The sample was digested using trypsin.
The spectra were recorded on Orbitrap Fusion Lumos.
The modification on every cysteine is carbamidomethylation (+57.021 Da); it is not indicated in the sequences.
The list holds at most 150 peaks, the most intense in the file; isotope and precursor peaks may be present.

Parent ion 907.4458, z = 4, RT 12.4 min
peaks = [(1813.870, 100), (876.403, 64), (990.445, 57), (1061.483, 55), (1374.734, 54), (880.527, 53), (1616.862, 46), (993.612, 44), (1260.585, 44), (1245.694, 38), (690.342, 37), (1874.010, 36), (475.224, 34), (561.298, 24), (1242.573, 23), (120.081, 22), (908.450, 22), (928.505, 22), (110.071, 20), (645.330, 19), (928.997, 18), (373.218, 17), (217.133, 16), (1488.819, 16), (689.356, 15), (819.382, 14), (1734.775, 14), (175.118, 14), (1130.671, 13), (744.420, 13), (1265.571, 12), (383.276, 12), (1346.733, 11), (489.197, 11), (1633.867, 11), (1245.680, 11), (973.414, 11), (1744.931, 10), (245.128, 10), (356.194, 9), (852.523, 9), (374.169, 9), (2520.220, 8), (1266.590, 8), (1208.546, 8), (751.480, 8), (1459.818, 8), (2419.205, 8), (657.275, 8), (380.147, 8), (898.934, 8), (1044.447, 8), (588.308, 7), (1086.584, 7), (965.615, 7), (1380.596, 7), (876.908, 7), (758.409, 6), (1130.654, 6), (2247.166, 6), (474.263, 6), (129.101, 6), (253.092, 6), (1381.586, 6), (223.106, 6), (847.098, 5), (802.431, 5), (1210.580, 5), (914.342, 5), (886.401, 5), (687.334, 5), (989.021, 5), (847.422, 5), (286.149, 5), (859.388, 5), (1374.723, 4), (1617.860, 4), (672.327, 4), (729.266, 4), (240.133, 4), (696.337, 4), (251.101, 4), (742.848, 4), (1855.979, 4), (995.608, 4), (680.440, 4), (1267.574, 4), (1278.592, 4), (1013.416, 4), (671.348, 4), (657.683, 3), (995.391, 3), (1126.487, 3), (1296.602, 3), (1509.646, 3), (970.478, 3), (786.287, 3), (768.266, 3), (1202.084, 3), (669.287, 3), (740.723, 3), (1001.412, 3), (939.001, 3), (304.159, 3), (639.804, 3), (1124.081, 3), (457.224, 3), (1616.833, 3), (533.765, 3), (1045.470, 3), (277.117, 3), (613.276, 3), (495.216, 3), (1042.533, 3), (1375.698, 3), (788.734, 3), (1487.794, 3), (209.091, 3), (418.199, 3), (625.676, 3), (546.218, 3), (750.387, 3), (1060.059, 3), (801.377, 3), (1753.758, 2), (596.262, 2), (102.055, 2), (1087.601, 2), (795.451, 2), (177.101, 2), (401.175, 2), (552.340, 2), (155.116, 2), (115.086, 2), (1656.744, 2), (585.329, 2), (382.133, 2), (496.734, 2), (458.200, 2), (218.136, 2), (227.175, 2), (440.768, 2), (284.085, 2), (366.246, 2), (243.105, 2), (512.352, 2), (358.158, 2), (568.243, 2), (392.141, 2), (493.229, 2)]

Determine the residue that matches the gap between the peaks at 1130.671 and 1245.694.
That is a gap of 115.023, so it matches aspartate (D) (residue mass 115.027).

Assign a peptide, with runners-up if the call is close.
LLRPSLAELHDELEKEPFEDGFANGEESTPTR
ID confidence: confident, 99%
Other possibilities: none in contention

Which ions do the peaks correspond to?
p²⁺ = 1813.870, y8 = 876.403, y9 = 990.445, y10 = 1061.483, b12 = 1374.734, b8 = 880.527, b14 = 1616.862, b9 = 993.612, b11 = 1245.694, y6 = 690.342, b16 = 1874.010, y5 = 561.298, imm F = 120.081, b16-H2O²⁺ = 928.505, imm H = 110.071, y3 = 373.218, int. PF-CO = 217.133, y7 = 819.382, y1 = 175.118, b10 = 1130.671, b13²⁺ = 744.420, y12 = 1265.571, b3 = 383.276, a12 = 1346.733, int. PFED = 489.197, y9-NH3 = 973.414, int. PF = 245.128, y3-NH3 = 356.194, a8 = 852.523, int. EPF = 374.169, y11 = 1208.546, b7 = 751.480, b21 = 2419.205, y10-NH3 = 1044.447, a9 = 965.615, y13 = 1380.596, b19 = 2247.166, y4 = 474.263, int. HD = 253.092, b14 isotope = 1617.860, y6-H2O = 672.327, b16-H2O = 1855.979, b6 = 680.440, b17³⁺ = 657.683, y14 = 1509.646, b19²⁺ = 1124.081, int. FE = 277.117, int. ELHD = 495.216, int. PFEDG = 546.218, y7-H2O = 801.377, y16 = 1753.758, y11-NH3²⁺ = 596.262, imm E = 102.055, int. HDE = 382.133, int. PF-CO isotope = 218.136, b2 = 227.175, b8²⁺ = 440.768, b3-NH3 = 366.246, int. DEL = 358.158, int. FED = 392.141

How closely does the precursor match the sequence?
By calculation the m/z is 907.4457, which means an error of +0.1 ppm.